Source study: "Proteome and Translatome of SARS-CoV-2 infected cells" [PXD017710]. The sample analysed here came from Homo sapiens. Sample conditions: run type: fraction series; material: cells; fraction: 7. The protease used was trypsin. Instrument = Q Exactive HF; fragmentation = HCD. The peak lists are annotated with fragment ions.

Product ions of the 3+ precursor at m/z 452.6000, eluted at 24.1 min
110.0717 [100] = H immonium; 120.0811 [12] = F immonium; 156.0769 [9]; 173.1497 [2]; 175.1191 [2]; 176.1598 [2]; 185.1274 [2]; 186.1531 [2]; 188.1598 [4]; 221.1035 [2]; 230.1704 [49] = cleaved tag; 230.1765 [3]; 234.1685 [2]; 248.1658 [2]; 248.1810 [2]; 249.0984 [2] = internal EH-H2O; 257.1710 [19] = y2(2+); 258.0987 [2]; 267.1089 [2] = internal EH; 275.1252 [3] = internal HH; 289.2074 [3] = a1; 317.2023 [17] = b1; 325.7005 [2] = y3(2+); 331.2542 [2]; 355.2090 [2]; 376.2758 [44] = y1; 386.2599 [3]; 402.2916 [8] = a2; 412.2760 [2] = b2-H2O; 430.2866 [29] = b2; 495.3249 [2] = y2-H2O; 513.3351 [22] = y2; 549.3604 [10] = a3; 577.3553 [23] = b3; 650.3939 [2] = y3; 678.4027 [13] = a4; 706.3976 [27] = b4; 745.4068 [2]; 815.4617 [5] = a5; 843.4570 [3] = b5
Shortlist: {"[+229.1629]-SLFEHHK[+229.1629]": 0.99}
Molecular formula: C57[13C]8H100N14[15N]2O15; Theoretical neutral mass: 1354.7763 Da; Share of listed intensity explained: 90%; Bonds covered: 6 of 6; Observed mass: 1354.778 Da